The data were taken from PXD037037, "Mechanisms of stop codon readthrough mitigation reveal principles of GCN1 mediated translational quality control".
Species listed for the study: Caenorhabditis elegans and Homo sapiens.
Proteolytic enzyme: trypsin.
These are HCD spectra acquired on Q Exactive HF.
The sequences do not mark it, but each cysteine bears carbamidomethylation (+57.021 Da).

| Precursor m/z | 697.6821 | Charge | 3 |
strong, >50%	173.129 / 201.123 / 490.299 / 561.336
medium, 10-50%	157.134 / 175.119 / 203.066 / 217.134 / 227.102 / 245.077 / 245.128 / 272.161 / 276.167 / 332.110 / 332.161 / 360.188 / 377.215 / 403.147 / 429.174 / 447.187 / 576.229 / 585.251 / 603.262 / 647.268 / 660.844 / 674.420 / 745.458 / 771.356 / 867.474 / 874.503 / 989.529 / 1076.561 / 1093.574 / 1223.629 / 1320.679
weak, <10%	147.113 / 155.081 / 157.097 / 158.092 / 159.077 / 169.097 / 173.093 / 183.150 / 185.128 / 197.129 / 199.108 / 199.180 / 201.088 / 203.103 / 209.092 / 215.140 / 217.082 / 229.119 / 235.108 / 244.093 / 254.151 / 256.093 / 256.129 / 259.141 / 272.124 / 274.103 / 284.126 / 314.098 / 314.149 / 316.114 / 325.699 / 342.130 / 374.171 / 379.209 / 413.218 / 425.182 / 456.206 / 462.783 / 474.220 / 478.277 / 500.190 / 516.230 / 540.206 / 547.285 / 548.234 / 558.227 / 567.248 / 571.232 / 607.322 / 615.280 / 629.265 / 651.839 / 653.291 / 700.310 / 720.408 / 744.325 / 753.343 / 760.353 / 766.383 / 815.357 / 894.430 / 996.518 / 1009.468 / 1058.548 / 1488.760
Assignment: SLASDEPAPFSDEALAITTR (99%)
Modified residues: none
Calculated mass: 2090.0168 Da
Precursor error: +3.7 ppm
Protein: Putative choline-phosphate cytidylyltransferase (pcyt-1, P49583)
Location: 39-58
Protein's organism: Caenorhabditis elegans
Observed mass: 2090.024 Da
Annotation: internal-LA-28 at 157.134 | y1-17 at 158.092 | internal-AS at 159.077 | internal-PA at 169.097 | internal-EA-28 at 173.093 | a2 at 173.129 | y1 at 175.119 | internal-LA at 185.128 | internal-IT-18 at 197.129 | internal-EP-28 at 199.108 | internal-EA at 201.088 | b2 at 201.123 | internal-SD at 203.066 | internal-TT at 203.103 | internal-EP-18 at 209.092 | internal-IT at 215.140 | internal-DE-28 at 217.082 | internal-PF-28 at 217.134 | internal-EP at 227.102 | internal-FS at 235.108 | internal-DE at 245.077 | internal-PF at 245.128 | b3-18 at 254.151 | internal-ASD-18 at 256.093 | y2-17 at 259.141 | b3 at 272.161 | internal-ASD at 274.103 | y2 at 276.167 | internal-SDE-18 at 314.098 | internal-PFS-18 at 314.149 | internal-DEA at 316.114 | internal-SDE at 332.110 | internal-PFS at 332.161 | internal-DEP at 342.130 | y3-17 at 360.188 | y3 at 377.215 | internal-ASDE at 403.147 | internal-PAPF at 413.218 | internal-PFSD at 447.187 | b5-18 at 456.206 | b5 at 474.220 | y4 at 490.299 | y5 at 561.336 | internal-PFSDE at 576.229 | b6-18 at 585.251 | b6 at 603.262 | internal-PAPFSD at 615.280 | internal-PFSDEA at 647.268 | y12-18^2 at 651.839 | y12^2 at 660.844 | y6 at 674.420 | b7 at 700.310 | y7 at 745.458 | b8-18 at 753.343 | b8 at 771.356 | y8 at 874.503 | y9 at 989.529 | y10-18 at 1058.548 | y10 at 1076.561 | y11 at 1223.629 | y12 at 1320.679 | y14 at 1488.760